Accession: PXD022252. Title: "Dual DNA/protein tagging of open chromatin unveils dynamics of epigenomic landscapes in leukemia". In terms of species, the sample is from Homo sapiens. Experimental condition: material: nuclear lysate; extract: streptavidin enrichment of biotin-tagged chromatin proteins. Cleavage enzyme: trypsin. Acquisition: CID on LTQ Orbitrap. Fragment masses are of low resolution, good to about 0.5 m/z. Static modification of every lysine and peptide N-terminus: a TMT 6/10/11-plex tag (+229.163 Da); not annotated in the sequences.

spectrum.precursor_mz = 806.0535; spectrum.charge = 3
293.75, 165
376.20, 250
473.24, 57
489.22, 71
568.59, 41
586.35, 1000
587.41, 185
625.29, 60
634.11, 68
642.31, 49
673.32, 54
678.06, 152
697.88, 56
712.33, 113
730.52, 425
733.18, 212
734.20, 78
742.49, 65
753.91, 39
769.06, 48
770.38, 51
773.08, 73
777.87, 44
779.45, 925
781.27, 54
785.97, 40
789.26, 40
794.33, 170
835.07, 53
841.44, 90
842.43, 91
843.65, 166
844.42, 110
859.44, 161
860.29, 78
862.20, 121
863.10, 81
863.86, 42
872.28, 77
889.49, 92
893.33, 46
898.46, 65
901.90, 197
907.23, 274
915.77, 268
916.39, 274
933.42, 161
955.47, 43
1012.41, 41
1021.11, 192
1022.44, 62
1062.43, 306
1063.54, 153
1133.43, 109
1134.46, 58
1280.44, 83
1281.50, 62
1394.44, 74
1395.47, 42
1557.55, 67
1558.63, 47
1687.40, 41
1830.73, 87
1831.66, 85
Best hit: IENSSWSM[Oxidation]TFEERENRR
Assignment confidence: 90%
Elemental formula: C98[13C]4H159N30[15N]O35S; Calculated monoisotopic mass: 2415.1440 Da; Error: -2.2 ppm; Backbone bonds with an ion: 5 of 16; Observed mass: 2415.139 Da
Fragment annotation:
730.52,y5
859.44,y6
568.59,y8++
872.28,y13++
1830.73,y14
916.39,y14++
586.35,b3
293.75,b3++
673.32,b4
1557.55,b11
779.45,b11++
843.65,b12++
712.33,y5-H2O
841.44,y6-H2O
842.43,y6-NH3
742.49,b5-H2O
770.38,b11-H2O++
835.07,b12-H2O++
907.23,y14-H2O++ or y14-NH3++
587.41,b3 M+1
860.29,y6 M+1
1558.63,b11 M+1
1831.66,y14 M+1